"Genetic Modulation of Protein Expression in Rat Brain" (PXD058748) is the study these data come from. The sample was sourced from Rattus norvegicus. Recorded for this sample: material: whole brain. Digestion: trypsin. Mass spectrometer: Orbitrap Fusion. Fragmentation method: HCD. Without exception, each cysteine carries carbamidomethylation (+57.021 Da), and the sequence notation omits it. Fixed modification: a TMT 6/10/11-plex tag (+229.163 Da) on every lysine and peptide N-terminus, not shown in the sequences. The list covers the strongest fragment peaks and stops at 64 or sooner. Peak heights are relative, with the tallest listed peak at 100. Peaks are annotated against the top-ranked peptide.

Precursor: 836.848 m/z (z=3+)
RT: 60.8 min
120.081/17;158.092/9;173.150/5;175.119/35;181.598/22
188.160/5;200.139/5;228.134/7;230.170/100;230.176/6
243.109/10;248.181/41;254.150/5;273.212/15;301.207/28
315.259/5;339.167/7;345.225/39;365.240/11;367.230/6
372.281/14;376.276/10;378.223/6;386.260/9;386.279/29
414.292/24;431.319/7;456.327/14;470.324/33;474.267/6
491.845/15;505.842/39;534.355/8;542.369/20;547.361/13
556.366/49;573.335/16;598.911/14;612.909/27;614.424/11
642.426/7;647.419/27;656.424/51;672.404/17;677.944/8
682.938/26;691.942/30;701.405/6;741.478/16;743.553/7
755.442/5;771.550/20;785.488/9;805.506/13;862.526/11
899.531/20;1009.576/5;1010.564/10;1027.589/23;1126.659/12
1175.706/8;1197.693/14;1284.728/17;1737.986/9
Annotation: y1 +R at 175.119, y3 +GL at 345.225, y4 +E at 474.267, y5 +V at 573.335, y6 +V at 672.404, y7 +L at 785.488, y8 +N at 899.531, y9 +Q at 1027.589, y10 +V at 1126.659, y11 +A at 1197.693, y12 +S at 1284.728, y17 at 1737.986, b1 +A at 301.207, b2 +L at 414.292, b3 +K at 771.550, b3 2+ at 386.279, b5 2+ +PA at 470.324, b6 2+ +A at 505.842, b7 2+ +T at 556.366, b8 2+ +L at 612.909, b9 2+ +S at 656.424, b10 2+ +A at 691.942, b11 2+ +V at 741.478, b12 2+ +Q at 805.506, b13 2+ +N at 862.526, y1-NH3 at 158.092, y9-H2O at 1009.576, y9-NH3 at 1010.564, b7-H2O 2+ at 547.361, b9-H2O 2+ at 647.419, b10-H2O 2+ at 682.938, a1 at 273.212, a3 at 743.553, int. VQ-CO at 200.139, int. VQ at 228.134, int. QN at 243.109, intact tag at 230.170
ID: ALKPAATLSAVQNLVVEGLR (0.99)
PTMs: only the fixed ones; Elemental formula: C107[13C]8H200N28[15N]2O31; Matched intensity: 74%; From protein: AMSH-like protease (Stambpl1, M0RA63); Species: Rattus norvegicus; Neutral mass: 2507.522 Da; Residues whose order the peaks leave open: P4-A5, G18-L19